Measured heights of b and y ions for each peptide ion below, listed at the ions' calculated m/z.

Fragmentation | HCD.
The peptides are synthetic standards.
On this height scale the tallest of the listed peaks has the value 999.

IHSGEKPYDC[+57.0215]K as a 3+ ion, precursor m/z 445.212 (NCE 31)
307.143 -> I=999 y2
682.286 -> I=850 y5
251.150 -> I=755 b2
542.242 -> I=746 y9(2+)
341.647 -> I=418 y5(2+)
610.772 -> I=309 y10(2+)
147.113 -> I=287 y1
422.170 -> I=241 y3
524.246 -> I=221 b5
585.234 -> I=202 y4
498.726 -> I=143 y8(2+)

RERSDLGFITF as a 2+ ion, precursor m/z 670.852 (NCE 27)
166.086 -> I=999 y1
588.312 -> I=444 b10(2+)
537.788 -> I=420 b9(2+)
267.134 -> I=381 y2
644.311 -> I=310 b5
481.246 -> I=286 b8(2+)
322.659 -> I=237 b5(2+)
697.392 -> I=145 y6
584.308 -> I=118 y5
529.284 -> I=90 b4
1055.552 -> I=89 y9
286.151 -> I=57 b2
380.218 -> I=45 y3

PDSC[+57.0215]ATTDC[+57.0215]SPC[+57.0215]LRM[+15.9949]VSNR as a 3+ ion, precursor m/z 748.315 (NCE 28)
856.879 -> I=999 y14(2+)
892.398 -> I=817 y15(2+)
1015.929 -> I=783 y17(2+)
1073.443 -> I=580 y18(2+)
698.318 -> I=511 y11(2+)
806.355 -> I=431 y13(2+)
213.087 -> I=384 b2
972.413 -> I=315 y16(2+)
300.119 -> I=210 b3
531.187 -> I=166 b5
618.303 -> I=117 y10(2+)
755.832 -> I=114 y12(2+)
460.150 -> I=99 b4
175.119 -> I=80 y1

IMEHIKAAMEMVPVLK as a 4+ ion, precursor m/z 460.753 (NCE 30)
456.318 -> I=999 y4
260.197 -> I=366 y2
228.663 -> I=291 y4(2+)
577.788 -> I=251 b10(2+)
643.309 -> I=128 b11(2+)
147.113 -> I=115 y1
624.317 -> I=101 b5
359.265 -> I=93 y3
555.386 -> I=85 y5
511.233 -> I=82 b4
513.267 -> I=55 b9(2+)
1154.570 -> I=53 b10
245.132 -> I=52 b2
686.427 -> I=50 y6
1025.527 -> I=37 b9
894.487 -> I=31 b8
823.449 -> I=24 b7
752.412 -> I=14 b6
447.747 -> I=13 b8(2+)
385.528 -> I=13 b10(3+)
374.174 -> I=10 b3
815.470 -> I=10 y7

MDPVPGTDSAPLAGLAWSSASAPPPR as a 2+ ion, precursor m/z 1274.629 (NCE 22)
1053.534 -> I=999 y22(2+)
466.277 -> I=390 y4
1151.595 -> I=204 y24(2+)
1577.844 -> I=159 y16
971.414 -> I=157 b10
443.196 -> I=153 b4
1296.670 -> I=75 y13
344.127 -> I=71 b3
869.448 -> I=59 y9
1126.564 -> I=58 y11
1055.527 -> I=55 y10
1252.588 -> I=41 b13
1367.707 -> I=38 y14
537.314 -> I=37 y5
624.346 -> I=37 y6
369.224 -> I=30 y3
813.345 -> I=28 b8
698.318 -> I=27 b7
782.416 -> I=25 y8
1735.913 -> I=23 y18
1422.693 -> I=23 b15
900.377 -> I=22 b9
695.383 -> I=19 y7
1181.551 -> I=18 b12
1648.881 -> I=17 y17
1679.810 -> I=15 b17
540.249 -> I=13 b5
1850.940 -> I=10 y19
597.270 -> I=10 b6
1239.648 -> I=8 y12
1209.108 -> I=8 y25(2+)
1309.609 -> I=7 b14
247.075 -> I=6 b2
1480.791 -> I=6 y15
1103.069 -> I=5 y23(2+)
272.172 -> I=5 y2
1766.842 -> I=4 b18
175.119 -> I=3 y1

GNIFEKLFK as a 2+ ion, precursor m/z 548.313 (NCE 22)
811.471 -> I=999 y6
462.781 -> I=545 y7(2+)
172.072 -> I=485 b2
285.156 -> I=327 b3
664.403 -> I=268 y5
147.113 -> I=243 y1
949.514 -> I=221 b8
294.181 -> I=208 y2
924.555 -> I=205 y7
519.803 -> I=175 y8(2+)
535.360 -> I=173 y4
802.446 -> I=144 b7
407.265 -> I=107 y3
561.267 -> I=106 b5
406.239 -> I=63 y6(2+)
432.224 -> I=44 b4
689.362 -> I=25 b6

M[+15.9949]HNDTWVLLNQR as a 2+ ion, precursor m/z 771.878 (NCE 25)
285.102 -> I=999 b2
643.389 -> I=803 y5
1258.654 -> I=751 y10
417.220 -> I=565 y3
530.305 -> I=485 y4
742.457 -> I=479 y6
698.360 -> I=356 y11(2+)
928.536 -> I=349 y7
1144.611 -> I=315 y9
900.367 -> I=305 b7
514.171 -> I=277 b4
1029.584 -> I=277 y8
615.219 -> I=227 b5
399.145 -> I=225 b3
801.298 -> I=198 b6
1013.451 -> I=179 b8
1126.535 -> I=165 b9
303.178 -> I=131 y2
175.119 -> I=95 y1
1368.636 -> I=32 b11
1395.713 -> I=32 y11
1240.578 -> I=27 b10
507.229 -> I=7 b8(2+)

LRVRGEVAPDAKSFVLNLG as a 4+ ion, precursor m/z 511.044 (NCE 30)
547.309 -> I=999 b10(2+)
618.351 -> I=718 b17(3+)
646.875 -> I=606 b12(2+)
582.828 -> I=482 b11(2+)
189.123 -> I=443 y2
542.642 -> I=426 b15(3+)
580.337 -> I=340 b16(3+)
509.619 -> I=268 b14(3+)
441.269 -> I=186 b8(2+)
690.391 -> I=111 b13(2+)
763.926 -> I=92 b14(2+)
730.393 -> I=71 y14(2+)
303.166 -> I=51 y3
431.586 -> I=41 b12(3+)
489.796 -> I=39 b9(2+)

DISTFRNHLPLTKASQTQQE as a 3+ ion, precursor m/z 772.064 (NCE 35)
486.238 -> I=999 b8(2+)
971.469 -> I=760 b8
1084.553 -> I=575 b9
834.410 -> I=424 b7
542.780 -> I=318 b9(2+)
276.119 -> I=256 y2
229.118 -> I=245 b2
1230.632 -> I=213 y11
148.060 -> I=208 y1
720.367 -> I=98 b6
762.420 -> I=62 b13(2+)
698.373 -> I=59 b12(2+)
591.307 -> I=55 b10(2+)
647.849 -> I=48 b11(2+)
919.448 -> I=48 y8
797.939 -> I=47 b14(2+)
316.150 -> I=44 b3
905.484 -> I=42 b16(2+)
505.225 -> I=36 y4
615.820 -> I=32 y11(2+)
1020.037 -> I=31 b18(2+)
841.455 -> I=27 b15(2+)
956.008 -> I=25 b17(2+)
404.178 -> I=24 y3
1294.690 -> I=22 b11

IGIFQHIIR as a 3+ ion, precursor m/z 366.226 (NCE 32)
538.346 -> I=999 y4
813.473 -> I=748 y6
666.405 -> I=539 y5
401.287 -> I=399 y3
175.119 -> I=338 y1
269.677 -> I=302 y4(2+)
407.240 -> I=296 y6(2+)
288.203 -> I=265 y2
171.113 -> I=209 b2
492.293 -> I=136 y8(2+)
463.782 -> I=41 y7(2+)
696.383 -> I=32 b6
333.706 -> I=31 y5(2+)
809.467 -> I=9 b7
284.197 -> I=8 b3